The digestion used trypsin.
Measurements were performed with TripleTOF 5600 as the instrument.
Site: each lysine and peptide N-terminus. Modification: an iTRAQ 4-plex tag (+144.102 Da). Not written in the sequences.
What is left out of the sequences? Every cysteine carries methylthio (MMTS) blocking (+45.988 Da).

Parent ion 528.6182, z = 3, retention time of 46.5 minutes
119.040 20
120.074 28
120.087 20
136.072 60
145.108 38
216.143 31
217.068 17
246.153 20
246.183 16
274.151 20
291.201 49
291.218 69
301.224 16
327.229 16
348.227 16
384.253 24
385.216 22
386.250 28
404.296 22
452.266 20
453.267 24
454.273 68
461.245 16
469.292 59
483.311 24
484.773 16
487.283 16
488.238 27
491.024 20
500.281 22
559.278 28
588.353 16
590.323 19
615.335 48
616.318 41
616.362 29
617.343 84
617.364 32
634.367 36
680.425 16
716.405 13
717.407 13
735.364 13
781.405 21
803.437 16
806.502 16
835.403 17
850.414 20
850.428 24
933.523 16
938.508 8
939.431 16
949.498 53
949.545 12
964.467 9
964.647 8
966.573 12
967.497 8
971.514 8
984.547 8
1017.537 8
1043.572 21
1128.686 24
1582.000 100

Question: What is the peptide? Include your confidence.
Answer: {"AIGTFM(+15.99)SVYYK": "99%"}

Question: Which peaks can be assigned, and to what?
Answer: imm Y (136.072), tag ion (145.108), b1 (216.143), y1 (291.218), b3 (386.250), y2 (454.273), b4-18 (469.292), b5-18 (616.362), y3 (617.343), b5 (634.367), y4 (716.405), b6 (781.405), y5 (803.437), b7-18 (850.428), b8-18 (949.498), b8 (967.497)

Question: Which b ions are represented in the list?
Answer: b1, b3, b5, b6 and b8.